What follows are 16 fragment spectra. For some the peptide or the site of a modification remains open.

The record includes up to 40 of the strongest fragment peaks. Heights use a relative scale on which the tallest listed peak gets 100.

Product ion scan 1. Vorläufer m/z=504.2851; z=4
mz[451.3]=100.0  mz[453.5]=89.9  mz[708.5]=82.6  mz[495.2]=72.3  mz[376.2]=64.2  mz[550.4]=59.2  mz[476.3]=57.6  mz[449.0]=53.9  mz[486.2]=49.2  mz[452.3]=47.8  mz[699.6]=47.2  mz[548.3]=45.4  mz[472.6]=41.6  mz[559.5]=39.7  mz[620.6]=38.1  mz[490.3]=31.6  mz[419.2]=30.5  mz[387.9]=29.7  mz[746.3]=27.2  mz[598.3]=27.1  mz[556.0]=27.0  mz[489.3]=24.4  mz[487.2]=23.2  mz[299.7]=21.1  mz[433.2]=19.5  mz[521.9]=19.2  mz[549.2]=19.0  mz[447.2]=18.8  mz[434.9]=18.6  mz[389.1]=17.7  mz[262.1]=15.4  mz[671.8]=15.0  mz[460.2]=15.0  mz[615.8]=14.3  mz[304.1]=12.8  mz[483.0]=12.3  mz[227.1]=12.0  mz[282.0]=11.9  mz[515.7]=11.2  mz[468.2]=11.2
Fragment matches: 299.7 y2^2 | 433.2 b2 | 449.0 y5^2 | 451.3 y1 | 548.3 b3 | 549.2 b3 iso1 | 550.4 b8-H2O^2 | 556.0 y7^2 | 559.5 b8^2 | 598.3 y2 | 615.8 b9^2 | 620.6 y8^2 | 708.5 b11^2 | 746.3 a5
Suggested sequence: (tmtpro)-GADPEETILNAFK(tmtpro) selected as M+1 (confidence 99%)
Molecular formula: C78[13C]14H147N17[15N]4O28 | Matched intensity: 42% | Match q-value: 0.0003 | Observed mass: 2013.111 Da (M+1 peak)

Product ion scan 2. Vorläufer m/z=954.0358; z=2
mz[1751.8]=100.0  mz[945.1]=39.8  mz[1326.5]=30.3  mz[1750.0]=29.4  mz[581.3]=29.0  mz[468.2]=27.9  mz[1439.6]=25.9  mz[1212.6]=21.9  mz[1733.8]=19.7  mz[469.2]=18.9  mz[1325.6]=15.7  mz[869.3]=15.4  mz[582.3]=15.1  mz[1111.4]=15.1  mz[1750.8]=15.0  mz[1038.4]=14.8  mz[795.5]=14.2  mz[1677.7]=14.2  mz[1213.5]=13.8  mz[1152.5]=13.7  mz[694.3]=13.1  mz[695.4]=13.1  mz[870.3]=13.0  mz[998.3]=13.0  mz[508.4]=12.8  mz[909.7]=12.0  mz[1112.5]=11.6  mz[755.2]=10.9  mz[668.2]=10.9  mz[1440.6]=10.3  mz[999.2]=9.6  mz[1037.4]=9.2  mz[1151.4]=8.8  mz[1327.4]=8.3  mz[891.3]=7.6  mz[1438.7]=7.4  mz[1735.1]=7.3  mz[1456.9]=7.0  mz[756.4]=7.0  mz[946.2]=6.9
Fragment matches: 468.2 b1 | 508.4 y2 | 581.3 b2 | 668.2 y3 | 694.3 b3 | 755.2 y4 | 795.5 b4 | 869.3 y5 | 998.3 y6 | 999.2 y6 iso1 | 1037.4 b6 | 1111.4 y7 | 1112.5 y7 iso1 | 1151.4 b7 | 1212.6 y8 | 1213.5 y8 iso1 | 1325.6 y9
Suggested sequence: (tmtpro)-YILTLENSC(cam)GK(tmtpro) selected as M+1 (confidence 99%)
Molecular formula: C72[13C]14H142N16[15N]4O25S | Matched intensity: 37% | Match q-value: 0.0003 | Observed mass: 1906.057 Da (M+1 peak)

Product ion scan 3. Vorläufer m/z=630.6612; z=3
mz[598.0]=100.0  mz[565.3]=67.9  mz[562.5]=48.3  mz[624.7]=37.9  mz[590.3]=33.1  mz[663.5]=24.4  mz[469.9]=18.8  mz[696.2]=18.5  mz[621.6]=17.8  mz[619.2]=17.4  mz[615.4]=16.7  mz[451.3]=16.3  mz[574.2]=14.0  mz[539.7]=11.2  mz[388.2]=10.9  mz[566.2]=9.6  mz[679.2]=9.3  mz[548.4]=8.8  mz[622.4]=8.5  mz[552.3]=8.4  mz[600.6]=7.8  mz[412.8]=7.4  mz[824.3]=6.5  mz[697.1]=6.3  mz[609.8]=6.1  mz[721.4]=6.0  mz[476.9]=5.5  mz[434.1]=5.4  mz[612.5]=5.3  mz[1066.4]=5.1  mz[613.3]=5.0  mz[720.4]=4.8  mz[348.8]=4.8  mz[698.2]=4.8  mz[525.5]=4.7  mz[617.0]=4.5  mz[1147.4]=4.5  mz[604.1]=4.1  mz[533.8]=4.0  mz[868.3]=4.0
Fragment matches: 348.8 y3^2 | 412.8 y5^2 | 451.3 y1 | 469.9 b7^2 | 476.9 y6^2 | 533.8 b8^2 | 548.4 y2-NH3 | 562.5 b9^2 | 565.3 y2 | 566.2 y2 iso1 | 598.0 b10^2 | 624.7 p-H2O^3 | 663.5 b11^2 | 679.2 y3-NH3 | 696.2 y3 | 697.1 y3 iso1 | 720.4 b12^2 | 824.3 y5 | 1066.4 b8
Suggested sequence: (tmtpro)-GDFGADAQGAMNK(tmtpro) (confidence 99%)
Molecular formula: C68[13C]14H130N18[15N]4O26S | Matched intensity: 67% | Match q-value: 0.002 | Observed mass: 1888.962 Da

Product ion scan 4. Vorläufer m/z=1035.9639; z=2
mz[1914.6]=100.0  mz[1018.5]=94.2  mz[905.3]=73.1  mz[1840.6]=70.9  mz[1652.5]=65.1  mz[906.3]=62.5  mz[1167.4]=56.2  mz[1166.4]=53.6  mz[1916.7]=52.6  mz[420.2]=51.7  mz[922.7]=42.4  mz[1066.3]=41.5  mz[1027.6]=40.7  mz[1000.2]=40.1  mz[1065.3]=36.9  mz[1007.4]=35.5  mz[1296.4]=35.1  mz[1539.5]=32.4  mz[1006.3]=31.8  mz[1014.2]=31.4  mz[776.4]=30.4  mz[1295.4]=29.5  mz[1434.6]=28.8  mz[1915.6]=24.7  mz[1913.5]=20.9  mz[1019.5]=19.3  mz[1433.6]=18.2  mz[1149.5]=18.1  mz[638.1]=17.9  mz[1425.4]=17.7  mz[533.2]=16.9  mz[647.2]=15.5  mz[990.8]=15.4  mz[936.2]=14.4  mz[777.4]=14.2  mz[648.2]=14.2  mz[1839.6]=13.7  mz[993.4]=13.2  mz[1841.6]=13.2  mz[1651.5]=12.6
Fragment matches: 420.2 b1 | 533.2 b2 | 638.1 y5 | 647.2 b3 | 776.4 b4 | 777.4 b4 iso1 | 905.3 y8 | 936.2 b5 | 1006.3 y9 | 1065.3 b6 | 1149.5 b7-NH3 | 1166.4 b7 | 1295.4 y11 | 1433.6 b10 | 1651.5 y14 | 1839.6 b13
Suggested sequence: (tmtpro)-DINEC(cam)ETPGIC(cam)MN(deam)GR (confidence 95%)
Molecular formula: C76[13C]7H136N22[15N]2O31S3 | Matched intensity: 32% | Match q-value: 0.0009 | Observed mass: 2069.913 Da

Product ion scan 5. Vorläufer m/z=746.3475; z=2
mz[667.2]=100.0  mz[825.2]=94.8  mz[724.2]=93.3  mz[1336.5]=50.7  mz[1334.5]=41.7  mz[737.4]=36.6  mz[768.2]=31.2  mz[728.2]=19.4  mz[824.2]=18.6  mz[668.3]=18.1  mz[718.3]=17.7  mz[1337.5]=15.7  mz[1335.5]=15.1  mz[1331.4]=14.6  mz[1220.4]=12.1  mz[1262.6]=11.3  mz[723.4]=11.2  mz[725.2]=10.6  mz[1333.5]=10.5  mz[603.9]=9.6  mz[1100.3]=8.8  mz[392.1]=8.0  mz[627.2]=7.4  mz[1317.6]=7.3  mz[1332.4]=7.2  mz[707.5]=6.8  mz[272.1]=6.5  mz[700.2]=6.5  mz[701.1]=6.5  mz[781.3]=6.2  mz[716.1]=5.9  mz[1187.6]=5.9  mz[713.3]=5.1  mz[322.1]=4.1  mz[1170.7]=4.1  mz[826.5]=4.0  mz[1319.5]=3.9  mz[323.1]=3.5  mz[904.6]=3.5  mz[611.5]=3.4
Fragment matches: no assignments
Suggested sequence: unassigned
Observed mass: 1490.680 Da

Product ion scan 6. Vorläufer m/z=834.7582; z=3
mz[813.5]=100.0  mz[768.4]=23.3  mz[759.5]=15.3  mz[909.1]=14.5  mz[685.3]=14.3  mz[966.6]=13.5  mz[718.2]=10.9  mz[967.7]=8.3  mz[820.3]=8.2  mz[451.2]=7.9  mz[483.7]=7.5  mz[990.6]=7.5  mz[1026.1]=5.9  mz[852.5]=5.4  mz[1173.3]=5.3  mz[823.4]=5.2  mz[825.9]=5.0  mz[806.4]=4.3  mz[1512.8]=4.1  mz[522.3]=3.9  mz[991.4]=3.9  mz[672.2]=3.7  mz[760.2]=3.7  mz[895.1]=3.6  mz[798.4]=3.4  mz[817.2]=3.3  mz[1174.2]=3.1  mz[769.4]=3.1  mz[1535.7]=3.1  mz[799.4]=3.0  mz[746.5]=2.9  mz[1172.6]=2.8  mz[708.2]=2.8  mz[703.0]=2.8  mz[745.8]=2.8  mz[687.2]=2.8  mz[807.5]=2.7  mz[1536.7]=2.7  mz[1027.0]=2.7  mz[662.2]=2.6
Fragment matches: 451.2 y1 | 483.7 y6^2 | 522.3 y2 | 685.3 y3 | 718.2 b9^2 | 759.5 b10-H2O^2 | 768.4 b10^2 | 798.4 y4 | 817.2 b11^2 | 909.1 b13^2 | 966.6 y6 | 967.7 y6 iso1 | 990.6 b14^2 | 1026.1 b15^2
Suggested sequence: (tmtpro)-HNNC(cam)MAEC(cam)LTPAIYAK(tmtpro) selected as M+1 (confidence 90%)
Molecular formula: C95[13C]14H175N25[15N]4O31S3 | Matched intensity: 42% | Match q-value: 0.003 | Observed mass: 2501.253 Da (M+1 peak)

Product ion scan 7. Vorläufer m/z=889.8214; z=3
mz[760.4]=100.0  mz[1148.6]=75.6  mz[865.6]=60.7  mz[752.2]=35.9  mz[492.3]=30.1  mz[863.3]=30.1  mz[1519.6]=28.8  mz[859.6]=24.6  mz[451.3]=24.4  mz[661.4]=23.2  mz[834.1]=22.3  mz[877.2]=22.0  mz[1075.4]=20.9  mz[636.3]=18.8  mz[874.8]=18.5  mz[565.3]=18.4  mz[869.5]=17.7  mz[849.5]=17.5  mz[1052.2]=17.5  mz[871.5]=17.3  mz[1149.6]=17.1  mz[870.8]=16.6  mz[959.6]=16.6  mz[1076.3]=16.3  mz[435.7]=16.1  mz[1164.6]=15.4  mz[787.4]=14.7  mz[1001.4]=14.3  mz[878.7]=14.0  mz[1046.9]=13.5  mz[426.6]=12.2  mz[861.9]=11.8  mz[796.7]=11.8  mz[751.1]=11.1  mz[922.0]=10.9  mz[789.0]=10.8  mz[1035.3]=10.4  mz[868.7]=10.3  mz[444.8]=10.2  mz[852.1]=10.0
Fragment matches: 444.8 b6^2 | 451.3 y1 | 565.3 y2 | 636.3 y3 | 760.4 y11^2 | 787.4 b5 | 834.1 y12^2 | 871.5 b6-NH3 | 1001.4 b7 | 1052.2 b17^2 | 1148.6 b8 | 1149.6 b8 iso1 | 1519.6 y11
Suggested sequence: (tmtpro)-ANPTVTLFPP(ox)SSEELQANK(tmtpro) (confidence 20%) or (tmtpro)-ANPTVTLFP(ox)PSSEELQANK(tmtpro) (confidence 20%)
Observed mass: 2666.442 Da

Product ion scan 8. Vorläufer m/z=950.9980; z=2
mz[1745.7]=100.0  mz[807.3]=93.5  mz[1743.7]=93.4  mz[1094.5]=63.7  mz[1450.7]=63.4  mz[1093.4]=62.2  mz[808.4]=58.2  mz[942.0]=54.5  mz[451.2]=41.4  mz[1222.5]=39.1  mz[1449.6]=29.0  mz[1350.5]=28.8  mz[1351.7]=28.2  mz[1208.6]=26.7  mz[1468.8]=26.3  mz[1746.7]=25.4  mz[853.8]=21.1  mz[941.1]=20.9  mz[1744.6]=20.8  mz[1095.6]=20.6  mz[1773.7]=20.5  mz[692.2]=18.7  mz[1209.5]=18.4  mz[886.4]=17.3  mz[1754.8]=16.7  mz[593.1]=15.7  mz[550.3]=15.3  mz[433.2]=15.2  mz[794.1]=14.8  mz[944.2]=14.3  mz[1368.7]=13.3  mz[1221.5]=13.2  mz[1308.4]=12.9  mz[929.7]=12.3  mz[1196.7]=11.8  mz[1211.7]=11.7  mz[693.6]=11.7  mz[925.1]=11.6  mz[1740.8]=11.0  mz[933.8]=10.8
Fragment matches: 433.2 b1 | 451.2 y1 | 550.3 y2 | 593.1 b2 | 692.2 b3 | 807.3 b4 | 808.4 b4 iso1 | 1093.4 y6 | 1208.6 y7 | 1209.5 y7 iso1 | 1221.5 b7 | 1350.5 b8 | 1449.6 b9
Suggested sequence: (tmtpro)-QC(cam)VDHYNEVK(tmtpro) selected as M+1 (confidence 98%)
Molecular formula: C70[13C]14H132N18[15N]4O25S | Matched intensity: 36% | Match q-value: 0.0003 | Observed mass: 1899.981 Da (M+1 peak)

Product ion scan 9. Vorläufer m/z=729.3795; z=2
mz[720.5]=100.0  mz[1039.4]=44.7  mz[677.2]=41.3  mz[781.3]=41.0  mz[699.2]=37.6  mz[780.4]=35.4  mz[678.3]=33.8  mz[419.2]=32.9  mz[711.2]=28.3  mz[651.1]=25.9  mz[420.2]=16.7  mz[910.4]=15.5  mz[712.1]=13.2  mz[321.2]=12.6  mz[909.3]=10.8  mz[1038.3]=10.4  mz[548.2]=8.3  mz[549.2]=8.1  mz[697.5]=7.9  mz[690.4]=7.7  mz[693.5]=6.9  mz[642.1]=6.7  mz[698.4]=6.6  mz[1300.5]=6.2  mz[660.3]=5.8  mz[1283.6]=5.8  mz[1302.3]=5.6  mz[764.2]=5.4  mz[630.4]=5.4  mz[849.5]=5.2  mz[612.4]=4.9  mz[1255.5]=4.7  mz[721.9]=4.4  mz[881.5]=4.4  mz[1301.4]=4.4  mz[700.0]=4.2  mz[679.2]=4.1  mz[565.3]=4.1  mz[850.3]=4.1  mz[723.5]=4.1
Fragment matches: 419.2 y3 | 548.2 y4 | 660.3 y5-NH3 | 677.2 y5 | 780.4 b4 | 849.5 y7 | 881.5 a5 | 909.3 b5 | 1038.3 b6
Suggested sequence: (tmtpro)-FRGDEEPFR selected as M+1 (confidence 98%)
Molecular formula: C59[13C]7H98N16[15N]2O19 | Matched intensity: 24% | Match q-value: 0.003 | Observed mass: 1456.744 Da (M+1 peak)

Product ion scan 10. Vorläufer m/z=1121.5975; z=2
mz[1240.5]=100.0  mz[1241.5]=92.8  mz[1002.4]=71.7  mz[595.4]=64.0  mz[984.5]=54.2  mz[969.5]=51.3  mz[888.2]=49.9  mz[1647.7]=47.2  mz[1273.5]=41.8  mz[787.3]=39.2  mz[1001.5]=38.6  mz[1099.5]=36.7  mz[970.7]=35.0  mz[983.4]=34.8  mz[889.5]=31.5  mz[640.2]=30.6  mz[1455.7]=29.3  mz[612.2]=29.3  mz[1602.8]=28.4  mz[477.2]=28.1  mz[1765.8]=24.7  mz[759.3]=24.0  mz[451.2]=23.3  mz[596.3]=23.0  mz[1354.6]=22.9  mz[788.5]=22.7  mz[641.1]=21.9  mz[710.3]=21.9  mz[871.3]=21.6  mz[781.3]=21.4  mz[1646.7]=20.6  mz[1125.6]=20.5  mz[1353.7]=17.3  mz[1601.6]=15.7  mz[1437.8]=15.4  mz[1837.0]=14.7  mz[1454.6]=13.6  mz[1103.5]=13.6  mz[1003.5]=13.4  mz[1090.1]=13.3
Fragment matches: 451.2 y1 | 477.2 b2 | 595.4 y3 | 596.3 y3 iso1 | 612.2 a3 | 640.2 b3 | 710.3 y4 | 759.3 a4 | 781.3 y5 | 787.3 b4 | 871.3 b5-NH3 | 888.2 b5 | 969.5 y7 | 983.4 b6-H2O | 1001.5 b6 | 1099.5 b7-NH3 | 1125.6 y9 | 1240.5 y10 | 1241.5 y10 iso1 | 1353.7 y11 | 1454.6 y12 | 1601.6 y13 | 1646.7 b13
Suggested sequence: (tmtpro)-TAYFTIN(deam)GVSTADSGK(tmtpro) selected as M+1 (confidence 90%)
Molecular formula: C87[13C]14H159N19[15N]4O33 | Matched intensity: 62% | Observed mass: 2241.180 Da (M+1 peak)

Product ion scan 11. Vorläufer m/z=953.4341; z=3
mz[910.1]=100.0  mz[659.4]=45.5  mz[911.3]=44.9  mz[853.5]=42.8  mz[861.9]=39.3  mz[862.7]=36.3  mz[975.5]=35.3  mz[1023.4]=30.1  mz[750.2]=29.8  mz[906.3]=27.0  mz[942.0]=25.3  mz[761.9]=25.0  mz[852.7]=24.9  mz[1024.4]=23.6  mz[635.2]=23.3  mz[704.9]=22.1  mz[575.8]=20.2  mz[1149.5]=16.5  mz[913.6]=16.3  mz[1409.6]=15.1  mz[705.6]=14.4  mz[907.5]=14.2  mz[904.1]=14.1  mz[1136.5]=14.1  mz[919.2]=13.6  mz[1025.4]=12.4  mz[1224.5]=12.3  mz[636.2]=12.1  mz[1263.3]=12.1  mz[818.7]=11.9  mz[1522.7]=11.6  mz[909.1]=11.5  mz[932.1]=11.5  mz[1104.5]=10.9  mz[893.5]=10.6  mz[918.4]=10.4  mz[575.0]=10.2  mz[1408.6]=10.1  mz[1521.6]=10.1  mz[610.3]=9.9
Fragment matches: 635.2 y5 | 636.2 y5 iso1 | 704.9 b9^2 | 750.2 y6 | 818.7 b11^2 | 861.9 b12^2 | 906.3 b5 | 910.1 y7 | 918.4 b13^2 | 1023.4 y8 | 1024.4 y8 iso1 | 1136.5 y9 | 1149.5 b7 | 1408.6 b9 | 1521.6 b10 | 1522.7 b10 iso1
Suggested sequence: (tmtpro)-NC(cam)VDINEC(cam)VLNSLLC(cam)DN(deam)GQC(cam)R (confidence 75%) or (tmtpro)-NC(cam)VDINEC(cam)VLNSLLC(cam)DNGQ(deam)C(cam)R (confidence 5%)
Observed mass: 2857.280 Da

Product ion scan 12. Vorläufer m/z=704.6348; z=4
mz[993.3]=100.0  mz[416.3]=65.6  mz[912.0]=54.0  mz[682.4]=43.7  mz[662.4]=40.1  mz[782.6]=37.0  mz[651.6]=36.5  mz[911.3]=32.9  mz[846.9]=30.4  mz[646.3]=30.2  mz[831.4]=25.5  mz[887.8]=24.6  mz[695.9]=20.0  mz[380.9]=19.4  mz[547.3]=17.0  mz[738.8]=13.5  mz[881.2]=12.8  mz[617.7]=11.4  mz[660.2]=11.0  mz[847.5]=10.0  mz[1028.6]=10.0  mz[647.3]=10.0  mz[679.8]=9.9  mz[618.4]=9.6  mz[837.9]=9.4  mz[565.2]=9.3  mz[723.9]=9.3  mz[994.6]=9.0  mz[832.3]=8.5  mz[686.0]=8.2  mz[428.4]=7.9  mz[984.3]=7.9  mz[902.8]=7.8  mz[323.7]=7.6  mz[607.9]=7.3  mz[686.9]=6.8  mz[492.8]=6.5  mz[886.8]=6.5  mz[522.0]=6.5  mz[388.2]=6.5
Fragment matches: 323.7 b2^2 | 380.9 b3^2 | 416.3 b4^2 | 428.4 y4^2 | 492.8 y5^2 | 522.0 y10^3 | 565.2 y11^3 | 618.4 a2 | 646.3 b2 | 647.3 b2 iso1 | 662.4 y13^3 | 682.4 y8^2 | 738.8 y9^2 | 782.6 y10^2 | 831.4 b4 | 832.3 b4 iso1 | 846.9 y11^2 | 881.2 b16^3 | 911.3 y12^2 | 993.3 y13^2 | 994.6 b5 | 1028.6 y14^2
Suggested sequence: (tmtpro)-LK(succ)NAYEESLEHLETFK(tmtpro)R (confidence 90%)
Molecular formula: C114[13C]14H201N27[15N]4O39 | Matched intensity: 67% | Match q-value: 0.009 | Observed mass: 2814.510 Da

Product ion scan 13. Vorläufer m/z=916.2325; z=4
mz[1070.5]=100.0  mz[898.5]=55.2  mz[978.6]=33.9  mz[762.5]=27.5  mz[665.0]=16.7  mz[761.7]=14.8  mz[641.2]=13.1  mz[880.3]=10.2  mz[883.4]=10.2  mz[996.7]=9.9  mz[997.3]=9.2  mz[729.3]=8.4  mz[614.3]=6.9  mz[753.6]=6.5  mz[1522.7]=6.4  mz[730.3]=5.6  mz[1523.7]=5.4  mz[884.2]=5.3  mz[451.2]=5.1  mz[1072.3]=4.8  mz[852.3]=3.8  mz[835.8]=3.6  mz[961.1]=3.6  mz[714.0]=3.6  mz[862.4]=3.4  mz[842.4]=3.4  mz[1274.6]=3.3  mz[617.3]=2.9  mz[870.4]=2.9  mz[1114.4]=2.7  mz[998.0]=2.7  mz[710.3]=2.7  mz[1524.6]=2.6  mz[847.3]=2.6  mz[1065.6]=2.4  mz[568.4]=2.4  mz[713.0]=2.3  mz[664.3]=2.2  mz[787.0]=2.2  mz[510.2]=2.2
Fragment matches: 451.2 y1 | 614.3 y2 | 665.0 b6^2 or y9^2 | 729.3 y3 | 761.7 y11^2 | 842.4 y4 | 961.1 b11^2 | 996.7 b12^2 | 1070.5 b13^2 or y23^3 | 1114.4 y7 | 1522.7 y11 | 1523.7 y11 iso1
Suggested sequence: (tmtpro)-FSK(tmtpro)EEVDQMFAAFPPDVTGNLDYK(tmtpro) selected as M+1 (confidence 80%)
Observed mass: 3660.901 Da (M+1 peak)

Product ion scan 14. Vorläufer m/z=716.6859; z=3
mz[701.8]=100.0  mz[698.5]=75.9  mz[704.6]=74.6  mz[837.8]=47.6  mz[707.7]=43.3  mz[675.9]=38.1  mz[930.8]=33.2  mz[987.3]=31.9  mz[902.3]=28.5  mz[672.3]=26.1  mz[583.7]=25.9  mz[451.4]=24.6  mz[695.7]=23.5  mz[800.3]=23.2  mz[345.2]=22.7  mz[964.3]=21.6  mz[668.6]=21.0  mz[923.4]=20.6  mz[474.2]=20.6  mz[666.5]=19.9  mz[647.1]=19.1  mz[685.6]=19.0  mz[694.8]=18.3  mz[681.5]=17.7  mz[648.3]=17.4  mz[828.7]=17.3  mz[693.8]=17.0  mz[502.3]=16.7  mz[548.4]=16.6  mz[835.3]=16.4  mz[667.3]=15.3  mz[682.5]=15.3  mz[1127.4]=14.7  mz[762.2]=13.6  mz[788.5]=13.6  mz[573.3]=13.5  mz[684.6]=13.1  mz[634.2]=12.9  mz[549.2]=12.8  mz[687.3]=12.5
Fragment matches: 345.2 y3 | 474.2 y4 | 573.3 y5 | 583.7 b7-H2O^2 | 647.1 b2 | 693.8 y12^2 | 762.2 b3 | 788.5 b10^2 | 835.3 y7 | 837.8 b11^2 | 902.3 b12^2 or b5-H2O | 930.8 b13^2 | 964.3 y8 | 987.3 b14^2 | 1127.4 y9
Suggested sequence: (tmtpro)-NK(succ)DTGTYEDFVEGLR (confidence 85%)
Molecular formula: C87[13C]7H143N21[15N]2O34 | Matched intensity: 33% | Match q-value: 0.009 | Observed mass: 2147.036 Da

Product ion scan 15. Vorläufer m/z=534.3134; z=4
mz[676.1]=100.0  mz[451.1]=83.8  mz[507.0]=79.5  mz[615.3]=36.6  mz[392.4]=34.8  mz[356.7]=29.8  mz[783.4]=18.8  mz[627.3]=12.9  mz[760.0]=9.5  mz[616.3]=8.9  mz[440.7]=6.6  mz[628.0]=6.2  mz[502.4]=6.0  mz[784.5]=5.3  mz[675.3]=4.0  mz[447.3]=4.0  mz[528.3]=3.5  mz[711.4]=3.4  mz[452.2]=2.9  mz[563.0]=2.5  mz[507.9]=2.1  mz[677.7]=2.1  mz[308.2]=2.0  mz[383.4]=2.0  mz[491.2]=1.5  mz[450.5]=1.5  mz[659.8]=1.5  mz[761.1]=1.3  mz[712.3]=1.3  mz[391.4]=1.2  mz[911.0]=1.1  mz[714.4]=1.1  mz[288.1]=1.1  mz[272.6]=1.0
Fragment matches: 356.7 b5^2 | 392.4 b6^2 | 440.7 b7^2 | 447.3 b2 | 451.1 y1 or y9^3 | 507.0 y11^3 | 563.0 y13^3 | 615.3 b4 | 616.3 b4 iso1 | 627.3 y8^2 | 676.1 y9^2 | 711.4 y10^2 | 760.0 y11^2 | 783.4 b6 | 784.5 b6 iso1
Suggested sequence: (tmtpro)-AAPAPAPPPEPERPK(tmtpro) selected as M+1 (confidence 90%)
Molecular formula: C85[13C]14H159N21[15N]4O26 | Matched intensity: 91% | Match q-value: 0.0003 | Observed mass: 2133.224 Da (M+1 peak)

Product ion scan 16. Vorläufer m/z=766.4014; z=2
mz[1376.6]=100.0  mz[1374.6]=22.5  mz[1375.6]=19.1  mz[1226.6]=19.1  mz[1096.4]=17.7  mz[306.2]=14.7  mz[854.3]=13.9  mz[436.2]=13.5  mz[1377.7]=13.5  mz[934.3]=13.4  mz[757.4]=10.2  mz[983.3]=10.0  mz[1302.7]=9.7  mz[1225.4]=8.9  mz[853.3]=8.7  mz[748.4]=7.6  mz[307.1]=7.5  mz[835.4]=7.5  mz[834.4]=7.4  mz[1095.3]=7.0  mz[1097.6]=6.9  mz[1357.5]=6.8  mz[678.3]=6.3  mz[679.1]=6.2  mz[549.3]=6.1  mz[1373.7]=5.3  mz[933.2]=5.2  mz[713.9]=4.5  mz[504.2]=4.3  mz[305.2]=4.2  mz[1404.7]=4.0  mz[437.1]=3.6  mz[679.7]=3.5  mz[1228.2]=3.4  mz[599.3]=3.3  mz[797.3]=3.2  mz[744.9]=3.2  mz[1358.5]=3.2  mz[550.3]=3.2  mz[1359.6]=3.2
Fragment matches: 306.2 y2 | 436.2 b1 | 437.1 b1 iso1 | 549.3 b2 | 678.3 b3 | 834.4 b5 | 835.4 y7-H2O | 853.3 y7 | 1095.3 y9 | 1096.4 b7 | 1097.6 b7 iso1 | 1225.4 b8
Suggested sequence: (tmtpro)-MIEGVVYEMR selected as M+1 (confidence 99%)
Molecular formula: C61[13C]7H112N14[15N]2O19S2 | Matched intensity: 26% | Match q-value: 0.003 | Observed mass: 1530.788 Da (M+1 peak)

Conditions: Origin (species): Homo sapiens. Peptides were generated by digestion with trypsin. The mass spectrometer used was Orbitrap Fusion Lumos, with CID as the fragmentation method. Low-resolution MS/MS; allow 0.5 m/z on fragment masses.